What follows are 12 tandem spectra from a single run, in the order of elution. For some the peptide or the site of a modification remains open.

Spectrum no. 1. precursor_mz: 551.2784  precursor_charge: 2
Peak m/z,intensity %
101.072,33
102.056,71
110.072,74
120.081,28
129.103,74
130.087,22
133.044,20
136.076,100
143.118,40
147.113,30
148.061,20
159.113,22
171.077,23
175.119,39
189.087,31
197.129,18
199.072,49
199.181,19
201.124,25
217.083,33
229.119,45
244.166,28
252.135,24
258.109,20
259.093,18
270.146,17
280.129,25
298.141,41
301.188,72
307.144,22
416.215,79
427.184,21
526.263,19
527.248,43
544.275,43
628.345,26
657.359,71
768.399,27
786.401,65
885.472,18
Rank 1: ESVELQN(+0.98)GPK
Assignment confidence: very strong
Elemental formula: C46H76N12O19
Marked peaks: {"immonium Q": 101.072, "a1": 102.056, "y1-H2O": 129.103, "y1-NH3": 130.087, "y1": 147.113, "a2": 189.087, "b2-H2O": 199.072, "int VE-CO": 201.124, "b2": 217.083, "int VE": 229.119, "y2": 244.166, "b3-H2O": 298.141, "y3": 301.188, "y4": 416.215, "b4-H2O": 427.184, "y5-NH3": 527.248, "y5": 544.275, "y6": 657.359, "y7": 786.401, "y8": 885.472}

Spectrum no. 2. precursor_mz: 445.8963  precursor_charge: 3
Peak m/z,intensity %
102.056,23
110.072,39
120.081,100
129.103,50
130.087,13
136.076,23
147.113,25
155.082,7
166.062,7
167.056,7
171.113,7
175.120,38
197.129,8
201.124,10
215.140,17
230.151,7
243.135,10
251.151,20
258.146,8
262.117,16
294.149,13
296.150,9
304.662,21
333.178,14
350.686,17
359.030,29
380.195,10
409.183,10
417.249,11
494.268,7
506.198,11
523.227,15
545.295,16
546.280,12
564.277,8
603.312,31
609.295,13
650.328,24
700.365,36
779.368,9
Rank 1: (+27.99)-KDHNIPGELER
Assignment confidence: very weak
Lower-ranked matches: K(+27.99)DHNIPGELER (very weak)
The site of the modification is ambiguous.
Marked peaks for the leading candidate: {"immonium E": 102.056, "immonium H": 110.072, "a1": 129.103, "y1": 175.120, "b4^2+": 262.117, "y6^2+": 350.686, "b3": 409.183, "y3": 417.249, "b4-NH3": 506.198, "b4": 523.227, "y5": 603.312, "y6": 700.365}

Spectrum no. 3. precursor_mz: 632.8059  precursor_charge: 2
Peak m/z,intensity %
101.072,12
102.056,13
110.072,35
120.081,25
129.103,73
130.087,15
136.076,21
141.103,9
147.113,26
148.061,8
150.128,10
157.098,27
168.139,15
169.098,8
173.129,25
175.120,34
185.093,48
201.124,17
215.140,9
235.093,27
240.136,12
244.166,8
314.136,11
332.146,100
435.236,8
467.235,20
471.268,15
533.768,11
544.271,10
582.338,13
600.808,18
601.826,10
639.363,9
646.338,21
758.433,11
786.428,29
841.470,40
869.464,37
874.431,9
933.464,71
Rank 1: ISNRPAFM(+15.99)PSE
Assignment confidence: weak
Lower-ranked matches: LSNRPAFM(+15.99)PSE (weak)
Mass alone cannot separate the I and L versions.
Marked peaks for the leading candidate: {"immonium E": 102.056, "immonium F": 120.081, "y1": 148.061, "a2": 173.129, "b2": 201.124, "y2": 235.093, "y3-H2O": 314.136, "y3": 332.146, "b8^2+": 467.235, "b4": 471.268, "p-CH4SO^2+": 600.808, "b6": 639.363, "a7": 758.433, "b7": 786.428, "b8-CH4SO": 869.464, "b8": 933.464}

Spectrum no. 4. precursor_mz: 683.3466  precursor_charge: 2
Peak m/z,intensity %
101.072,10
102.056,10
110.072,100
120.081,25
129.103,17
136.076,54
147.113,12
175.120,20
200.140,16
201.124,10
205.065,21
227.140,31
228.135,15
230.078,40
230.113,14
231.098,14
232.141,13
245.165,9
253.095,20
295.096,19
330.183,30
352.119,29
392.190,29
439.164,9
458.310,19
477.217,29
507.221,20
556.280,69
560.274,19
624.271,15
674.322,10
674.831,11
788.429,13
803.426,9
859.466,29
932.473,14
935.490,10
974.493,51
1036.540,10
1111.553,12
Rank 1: (+26.02)-DLHDANTDLIGR
Assignment confidence: strong
Marked peaks: {"immonium H": 110.072, "y1": 175.120, "a2": 227.140, "y2": 232.141, "int HD": 253.095, "b3": 392.190, "y4": 458.310, "b4": 507.221, "y10^2+": 556.280, "p-NH3^2+": 674.831, "y7": 788.429, "y8": 859.466, "y9": 974.493, "y10": 1111.553}

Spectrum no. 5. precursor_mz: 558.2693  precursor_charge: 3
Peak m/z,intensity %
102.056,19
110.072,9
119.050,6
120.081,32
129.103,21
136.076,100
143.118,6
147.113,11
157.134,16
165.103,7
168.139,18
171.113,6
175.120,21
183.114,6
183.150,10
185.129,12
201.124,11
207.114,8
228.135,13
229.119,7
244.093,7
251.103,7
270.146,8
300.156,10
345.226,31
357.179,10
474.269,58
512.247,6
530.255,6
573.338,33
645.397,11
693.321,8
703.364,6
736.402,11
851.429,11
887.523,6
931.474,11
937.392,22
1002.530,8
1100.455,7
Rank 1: KDQGTYEDYVEGLR
Assignment confidence: very strong
Elemental formula: C72H109N19O27
Specificity: one end was not made by the enzyme
Marked peaks: {"immonium E": 102.056, "immonium Y": 136.076, "int GL-CO": 143.118, "int GL": 171.113, "y1": 175.120, "int VE-CO": 201.124, "int VE": 229.119, "int DQ": 244.093, "int EGL": 300.156, "y3": 345.226, "y4": 474.269, "b5-H2O": 512.247, "b5": 530.255, "y5": 573.338, "b6": 693.321, "y6": 736.402, "y7": 851.429, "b8": 937.392, "b9": 1100.455}

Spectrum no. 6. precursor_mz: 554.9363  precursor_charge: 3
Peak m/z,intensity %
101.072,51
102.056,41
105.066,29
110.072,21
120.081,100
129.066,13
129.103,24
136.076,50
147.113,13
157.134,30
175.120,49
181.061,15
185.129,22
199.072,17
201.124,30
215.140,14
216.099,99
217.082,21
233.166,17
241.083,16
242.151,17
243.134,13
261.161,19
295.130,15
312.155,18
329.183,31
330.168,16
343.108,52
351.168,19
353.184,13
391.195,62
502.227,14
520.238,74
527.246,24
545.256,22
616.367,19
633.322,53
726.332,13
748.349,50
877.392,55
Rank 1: SQISELQEDLESER
Assignment confidence: very strong
Elemental formula: C67H111N19O30
Specificity: one end was not made by the enzyme
Marked peaks: {"immonium Q": 101.072, "immonium E": 102.056, "y1": 175.120, "b2-NH3": 199.072, "int IS": 201.124, "int EL-CO": 215.140, "b2": 216.099, "int SE": 217.082, "int QI": 242.151, "int EL": 243.134, "b3-NH3": 312.155, "b3": 329.183, "int ISE": 330.168, "y3": 391.195, "y4-H2O": 502.227, "y4": 520.238, "b5-H2O": 527.246, "b5": 545.256, "y5": 633.322, "y6": 748.349, "y7": 877.392}

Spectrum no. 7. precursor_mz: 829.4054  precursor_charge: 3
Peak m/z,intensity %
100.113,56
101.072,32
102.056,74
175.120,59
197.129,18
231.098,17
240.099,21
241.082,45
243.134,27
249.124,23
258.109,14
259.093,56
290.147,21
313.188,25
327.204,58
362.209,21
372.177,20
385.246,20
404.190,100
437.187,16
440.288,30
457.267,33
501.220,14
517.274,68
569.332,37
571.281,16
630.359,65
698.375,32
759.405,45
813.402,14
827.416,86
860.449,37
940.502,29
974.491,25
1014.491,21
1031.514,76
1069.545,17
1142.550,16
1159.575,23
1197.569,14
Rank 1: IAQLE(+14.02)EELEEEQGNTELINDR
Assignment confidence: very weak
Marked peaks: {"immonium Q": 101.072, "immonium E": 102.056, "y1": 175.120, "int TE": 231.098, "int EQ-H2O": 240.099, "int EE-H2O": 241.082, "int EL": 243.134, "int EQ": 258.109, "int EE": 259.093, "y2": 290.147, "b3": 313.188, "int EEL": 372.177, "y3": 404.190, "int TELI": 457.267, "int EELE": 501.220, "y4": 517.274, "b5": 569.332, "y10-H2O^2+": 571.281, "y5": 630.359, "b6": 698.375, "y6": 759.405, "b7": 827.416, "y7": 860.449, "b8": 940.502, "y8": 974.491, "y9-NH3": 1014.491, "y9": 1031.514, "b9": 1069.545, "y10-NH3": 1142.550, "y10": 1159.575}

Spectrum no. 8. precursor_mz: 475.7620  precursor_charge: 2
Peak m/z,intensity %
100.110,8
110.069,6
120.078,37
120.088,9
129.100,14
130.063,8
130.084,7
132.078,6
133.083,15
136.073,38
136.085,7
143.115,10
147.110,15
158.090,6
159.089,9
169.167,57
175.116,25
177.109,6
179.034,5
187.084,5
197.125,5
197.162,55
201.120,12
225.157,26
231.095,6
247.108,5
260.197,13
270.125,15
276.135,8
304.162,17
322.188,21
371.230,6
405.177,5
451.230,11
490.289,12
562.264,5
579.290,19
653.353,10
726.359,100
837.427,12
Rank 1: (+26.02)-VVFQEFR
Assignment confidence: strong
Marked peaks: {"y1-NH3": 158.090, "int FQ": 276.135, "y2": 322.188, "int FQE": 405.177, "y3": 451.230, "y4-NH3": 562.264, "y4": 579.290, "y5": 726.359}

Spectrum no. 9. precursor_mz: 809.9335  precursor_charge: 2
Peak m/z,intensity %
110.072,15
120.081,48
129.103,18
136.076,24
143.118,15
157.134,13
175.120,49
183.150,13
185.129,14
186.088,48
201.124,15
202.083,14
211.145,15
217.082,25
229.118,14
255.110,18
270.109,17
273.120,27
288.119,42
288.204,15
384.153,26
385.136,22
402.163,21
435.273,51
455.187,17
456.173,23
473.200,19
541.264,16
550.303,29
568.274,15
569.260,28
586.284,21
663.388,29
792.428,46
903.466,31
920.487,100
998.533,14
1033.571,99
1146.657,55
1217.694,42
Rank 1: ANSEALIQEIDFLR
Assignment confidence: very strong
Elemental formula: C71H115N19O24
Specificity: one end was not made by the enzyme
Marked peaks: {"immonium F": 120.081, "int AL-CO": 157.134, "y1": 175.120, "int AL": 185.129, "b2": 186.088, "int ID-CO": 201.124, "int NS": 202.083, "int SE": 217.082, "int ID": 229.118, "b3-H2O": 255.110, "int SEA-H2O": 270.109, "b3": 273.120, "int SEA": 288.119, "y2": 288.204, "b4-H2O": 384.153, "b4-NH3": 385.136, "b4": 402.163, "y3": 435.273, "b5-H2O": 455.187, "b5-NH3": 456.173, "b5": 473.200, "y4": 550.303, "b6-H2O": 568.274, "b6-NH3": 569.260, "b6": 586.284, "y5": 663.388, "y6": 792.428, "y7-NH3": 903.466, "y7": 920.487, "y8": 1033.571, "y9": 1146.657, "y10": 1217.694}

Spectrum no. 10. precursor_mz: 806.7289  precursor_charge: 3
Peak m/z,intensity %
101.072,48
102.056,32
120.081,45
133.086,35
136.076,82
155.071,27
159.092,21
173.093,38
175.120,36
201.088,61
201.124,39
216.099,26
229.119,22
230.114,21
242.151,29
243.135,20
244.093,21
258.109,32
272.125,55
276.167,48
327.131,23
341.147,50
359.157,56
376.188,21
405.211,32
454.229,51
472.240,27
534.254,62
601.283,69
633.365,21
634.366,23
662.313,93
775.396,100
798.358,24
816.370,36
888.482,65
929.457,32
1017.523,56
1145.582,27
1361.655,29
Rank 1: not identified

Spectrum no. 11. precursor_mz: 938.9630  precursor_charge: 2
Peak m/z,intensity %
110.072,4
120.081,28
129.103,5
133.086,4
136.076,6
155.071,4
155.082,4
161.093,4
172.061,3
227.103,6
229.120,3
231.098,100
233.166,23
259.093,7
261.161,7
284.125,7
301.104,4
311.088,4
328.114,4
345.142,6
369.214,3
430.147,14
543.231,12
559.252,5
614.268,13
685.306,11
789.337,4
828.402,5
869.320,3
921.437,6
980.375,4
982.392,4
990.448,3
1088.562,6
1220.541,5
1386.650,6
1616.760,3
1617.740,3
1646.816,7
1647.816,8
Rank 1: FLGPEIFFHPEFANPD
Assignment confidence: weak
Marked peaks: {"immonium H": 110.072, "immonium F": 120.081, "int GP": 155.082, "int PE": 227.103, "y2": 231.098, "a2": 233.166, "b2": 261.161, "int GPE": 284.125, "y3-NH3": 328.114, "y3": 345.142, "int PEFAN": 559.252, "y7": 789.337, "b9": 1088.562, "y10": 1220.541, "b14": 1646.816, "b14 iso1": 1647.816}

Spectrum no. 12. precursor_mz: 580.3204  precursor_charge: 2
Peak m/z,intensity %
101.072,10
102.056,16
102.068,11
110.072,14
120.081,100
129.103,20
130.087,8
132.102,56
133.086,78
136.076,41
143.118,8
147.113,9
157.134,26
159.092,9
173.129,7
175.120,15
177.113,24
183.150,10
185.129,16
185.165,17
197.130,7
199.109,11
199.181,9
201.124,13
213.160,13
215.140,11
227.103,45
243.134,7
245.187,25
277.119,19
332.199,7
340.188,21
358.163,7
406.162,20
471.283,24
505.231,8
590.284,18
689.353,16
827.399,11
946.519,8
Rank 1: ALFEEVPELL
Assignment confidence: very strong
Elemental formula: C55H86N10O17
Specificity: one end was not made by the enzyme
Marked peaks: {"immonium E": 102.056, "immonium F": 120.081, "y1": 132.102, "a2": 157.134, "b2": 185.129, "y2": 245.187, "b3": 332.199, "int PEL": 340.188, "int EEV": 358.163, "int FEE": 406.162, "y4": 471.283, "int FEEV": 505.231, "b5": 590.284, "b6": 689.353}

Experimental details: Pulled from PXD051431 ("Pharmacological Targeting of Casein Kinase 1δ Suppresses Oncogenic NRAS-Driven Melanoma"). The sample analysed here came from Homo sapiens. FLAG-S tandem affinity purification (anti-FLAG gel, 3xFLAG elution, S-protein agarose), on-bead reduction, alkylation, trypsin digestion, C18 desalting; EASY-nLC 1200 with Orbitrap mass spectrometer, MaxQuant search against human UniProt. Sample conditions: strain: SK-MEL-103; material: cells; treatment: bait: FLAG-S-NRAS Q61R; extract: tandem affinity purification (anti-FLAG then S-protein). The digestion used trypsin. Note that the data were acquired on Q Exactive with HCD fragmentation.